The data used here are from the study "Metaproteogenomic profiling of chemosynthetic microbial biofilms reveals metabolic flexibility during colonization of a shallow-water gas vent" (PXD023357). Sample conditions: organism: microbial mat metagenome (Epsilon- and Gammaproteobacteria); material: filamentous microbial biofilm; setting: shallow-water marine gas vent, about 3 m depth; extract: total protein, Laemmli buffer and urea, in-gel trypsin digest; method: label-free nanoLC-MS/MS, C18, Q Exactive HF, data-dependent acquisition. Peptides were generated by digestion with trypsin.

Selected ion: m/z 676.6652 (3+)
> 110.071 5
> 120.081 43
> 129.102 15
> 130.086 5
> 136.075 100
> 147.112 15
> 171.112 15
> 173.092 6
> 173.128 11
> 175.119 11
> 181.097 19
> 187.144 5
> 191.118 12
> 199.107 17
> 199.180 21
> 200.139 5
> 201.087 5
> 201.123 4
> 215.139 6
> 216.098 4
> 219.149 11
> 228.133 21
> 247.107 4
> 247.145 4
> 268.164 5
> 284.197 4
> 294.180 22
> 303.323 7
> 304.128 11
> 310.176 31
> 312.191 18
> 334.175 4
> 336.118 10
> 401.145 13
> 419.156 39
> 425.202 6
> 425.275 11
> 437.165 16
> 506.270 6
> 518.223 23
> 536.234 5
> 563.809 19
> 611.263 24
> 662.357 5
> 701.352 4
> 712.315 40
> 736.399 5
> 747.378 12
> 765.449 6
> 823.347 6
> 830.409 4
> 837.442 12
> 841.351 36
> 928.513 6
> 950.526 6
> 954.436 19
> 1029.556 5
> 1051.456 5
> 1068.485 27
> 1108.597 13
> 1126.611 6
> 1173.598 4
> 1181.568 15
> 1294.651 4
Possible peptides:
* DGYTVPTLINLETGEDYK, probability 99%
Modified residues: none | Monoisotopic mass: 2026.9735 Da | Precursor mass error: +0.1 ppm | Cleavages seen: 13 of 17
Marked peaks:
mz,ion
129.102,y1-18
130.086,y1-17
136.075,imm(Y)
147.112,y1
171.112,internal-PT-28
173.128,internal-TV-28
181.097,internal-PT-18
187.144,internal-TL-28
199.107,internal-PT
200.139,internal-IN-28
201.123,internal-TV
215.139,internal-TL
228.133,internal-IN
294.180,internal-PTL-18
310.176,y2
312.191,internal-PTL
336.118,b3
419.156,b4-18
425.202,y3
425.275,internal-PTLI
437.165,b4
518.223,b5-18
536.234,b5
611.263,y5
712.315,y6
823.347,y7-18
841.351,y7
954.436,y8
1051.456,y9-17
1068.485,y9
1181.568,y10
1294.651,y11